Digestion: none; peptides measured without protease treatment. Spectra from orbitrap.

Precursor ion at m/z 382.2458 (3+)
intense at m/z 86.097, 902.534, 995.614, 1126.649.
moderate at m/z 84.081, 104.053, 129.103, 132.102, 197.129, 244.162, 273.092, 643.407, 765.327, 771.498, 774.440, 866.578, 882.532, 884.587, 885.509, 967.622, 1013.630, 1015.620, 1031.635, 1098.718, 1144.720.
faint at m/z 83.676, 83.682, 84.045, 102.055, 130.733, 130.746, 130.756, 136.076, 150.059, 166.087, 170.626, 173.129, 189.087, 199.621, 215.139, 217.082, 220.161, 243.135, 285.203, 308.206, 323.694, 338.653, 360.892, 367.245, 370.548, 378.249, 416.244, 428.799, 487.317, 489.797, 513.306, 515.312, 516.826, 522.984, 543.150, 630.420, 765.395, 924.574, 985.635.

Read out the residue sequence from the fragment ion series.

Precursor m/z 382.2458 at 3+ works out to 1143.716 Da neutral mass.

Reading the b ions from the N-terminus, with a proton (1.007) as the start:
b2 285.203: +284.196 = perhaps K + R (order unknown)
b3 416.244: +131.041 = M
b4 515.312: +99.068 = V
b5 643.407: +128.095 = K
b6 771.498: +128.091 = K
b7 884.587: +113.089 = L/I
b8 1013.630: +129.043 = E
Between the last b ion and the whole peptide (MH+ - H2O): 113.08 = L/I

Result: <gap 284.196>MVKKLEL, incomplete where a mass is shown. Each L may be isoleucine.

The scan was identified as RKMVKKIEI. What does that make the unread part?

284.196 Da is RK, whose residues add up to 284.196.
Peptide mass: 1143.716 Da (calculated).

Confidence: 98%
Assignments:
84.045 → immonium E-H2O
84.081 → immonium K-NH3
86.097 → immonium L/I
102.055 → immonium E
104.053 → immonium M
132.102 → y1
199.621 → b3-H2O²⁺
243.135 → y2-H2O
285.203 → b2
416.244 → b3
487.317 → a4
515.312 → b4
630.420 → y5
643.407 → b5
771.498 → b6
866.578 → b7-H2O
884.587 → b7
985.635 → a8
995.614 → b8-H2O
1013.630 → b8
1144.720 → prec